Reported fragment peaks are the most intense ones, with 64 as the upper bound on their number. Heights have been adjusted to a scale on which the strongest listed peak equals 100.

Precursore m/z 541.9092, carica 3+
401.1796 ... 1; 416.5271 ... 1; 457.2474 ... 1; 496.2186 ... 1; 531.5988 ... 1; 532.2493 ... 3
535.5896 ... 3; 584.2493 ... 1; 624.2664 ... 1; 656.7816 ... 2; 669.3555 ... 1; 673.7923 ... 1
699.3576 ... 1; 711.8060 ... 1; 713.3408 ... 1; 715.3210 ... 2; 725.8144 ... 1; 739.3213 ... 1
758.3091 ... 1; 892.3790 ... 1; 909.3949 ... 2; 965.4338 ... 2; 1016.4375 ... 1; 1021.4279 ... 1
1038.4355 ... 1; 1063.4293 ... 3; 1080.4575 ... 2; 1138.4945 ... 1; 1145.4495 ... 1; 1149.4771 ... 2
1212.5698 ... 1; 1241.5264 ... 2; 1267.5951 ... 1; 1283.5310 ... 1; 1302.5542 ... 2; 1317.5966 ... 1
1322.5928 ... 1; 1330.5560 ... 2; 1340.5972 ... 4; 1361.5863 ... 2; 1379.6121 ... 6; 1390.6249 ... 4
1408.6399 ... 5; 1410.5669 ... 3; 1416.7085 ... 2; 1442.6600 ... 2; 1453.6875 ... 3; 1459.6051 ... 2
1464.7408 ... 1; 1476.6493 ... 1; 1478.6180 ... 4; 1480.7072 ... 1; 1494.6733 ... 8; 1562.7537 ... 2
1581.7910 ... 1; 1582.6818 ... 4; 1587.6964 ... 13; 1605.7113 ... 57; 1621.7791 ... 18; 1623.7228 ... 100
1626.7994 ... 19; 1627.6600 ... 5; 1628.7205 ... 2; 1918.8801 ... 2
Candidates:
1. ESQAKDVIEEYFK with a calcium ion in place of two protons (+37.947 Da); the site is not settled (confidence 40%)
Observed mass: 1622.706 Da
Fragment ions: 1623.7228 (precursor), 1494.6733 (y12), 1390.6249 (y11-NH3), 1063.4293 (y8-NH3), 715.3210 (y5), 1459.6051 (b12-H2O), 1149.4771 (b10-H2O), 1080.4575 (y8), 656.7816 (b11-H2O++), 909.3949 (b8), 1302.5542 (a11), 1330.5560 (b11), 1038.4355 (b9), 584.2493 (b10++), 457.2474 (y3), 1476.6493 (y12-H2O), 892.3790 (b8-NH3), 739.3213 (b12++), 1021.4279 (b9-NH3)

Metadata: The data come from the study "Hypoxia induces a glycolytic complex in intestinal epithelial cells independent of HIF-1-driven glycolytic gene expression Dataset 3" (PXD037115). The material is from Homo sapiens. Experimental condition: strain: Caco-2; material: cells. Proteins were cut into peptides with trypsin. Mass spectrometer: Q Exactive. Fragment peaks have been charge-reduced to 1+ wherever their charge could be determined.